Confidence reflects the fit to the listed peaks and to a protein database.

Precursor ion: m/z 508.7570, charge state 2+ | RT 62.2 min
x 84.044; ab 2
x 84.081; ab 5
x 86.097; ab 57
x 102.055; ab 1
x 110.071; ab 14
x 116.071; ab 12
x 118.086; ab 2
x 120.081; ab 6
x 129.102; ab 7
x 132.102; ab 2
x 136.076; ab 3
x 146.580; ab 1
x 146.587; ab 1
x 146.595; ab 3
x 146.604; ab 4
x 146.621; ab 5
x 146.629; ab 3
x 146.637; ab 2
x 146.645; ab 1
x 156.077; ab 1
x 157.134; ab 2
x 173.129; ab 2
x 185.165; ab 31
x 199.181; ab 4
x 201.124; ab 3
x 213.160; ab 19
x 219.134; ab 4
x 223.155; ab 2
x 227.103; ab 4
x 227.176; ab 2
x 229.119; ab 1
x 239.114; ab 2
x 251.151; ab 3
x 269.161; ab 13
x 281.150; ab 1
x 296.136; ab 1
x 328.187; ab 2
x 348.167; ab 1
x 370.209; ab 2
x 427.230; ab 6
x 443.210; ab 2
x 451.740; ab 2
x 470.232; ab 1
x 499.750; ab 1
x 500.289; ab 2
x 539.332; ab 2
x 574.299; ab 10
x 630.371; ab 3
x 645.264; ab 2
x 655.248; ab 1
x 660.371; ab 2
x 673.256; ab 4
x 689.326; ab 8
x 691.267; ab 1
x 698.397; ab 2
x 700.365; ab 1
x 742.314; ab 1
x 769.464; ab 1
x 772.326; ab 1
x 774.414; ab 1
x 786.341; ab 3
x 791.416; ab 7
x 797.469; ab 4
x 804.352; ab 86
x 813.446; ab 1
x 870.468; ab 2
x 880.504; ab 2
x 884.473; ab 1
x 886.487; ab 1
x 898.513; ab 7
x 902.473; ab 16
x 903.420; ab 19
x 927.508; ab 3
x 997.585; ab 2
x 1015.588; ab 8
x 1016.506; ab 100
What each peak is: 1016.506: prec, 804.352: y7, 86.097: imm L/I, 185.165: a2, 213.160: b2, 903.420: y8, 110.071: imm H, 269.161: y2, 574.299: y5, 689.326: y6, 120.081: imm F, 427.230: y4, 786.341: y7-H2O, 251.151: y2-H2O, 328.187: b3, 443.210: b4, 370.209: y3, 132.102: y1, 239.114: TH internal, 499.750: prec-H2O²⁺, 296.136: GTH internal
Leading candidate: IVDDFGTHL
Confidence in the match: 99%
PTMs: none | Chemical formula: C46H69N11O15 | Monoisotopic mass: 1015.4975 Da | Precursor error: +2.0 ppm | Matched intensity: 71% | Backbone bonds with an ion: 8 of 8 | Source protein: Sorting nexin-13 (SNX13, Q9Y5W8) | Residues: 161-169 | Observed mass: 1015.499 Da

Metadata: The sample was taken from Homo sapiens. Conditions of this sample: run type: fraction series; strain: SK-N-MC expressing HLA-A*02:01; material: cells; health: Ewing sarcoma; treatment: untreated; extract: HLA class I peptides (bb7.2 immunoprecipitation); fraction: 1. Which protease was used? None; the peptides were measured undigested. The spectra were recorded on Orbitrap Fusion.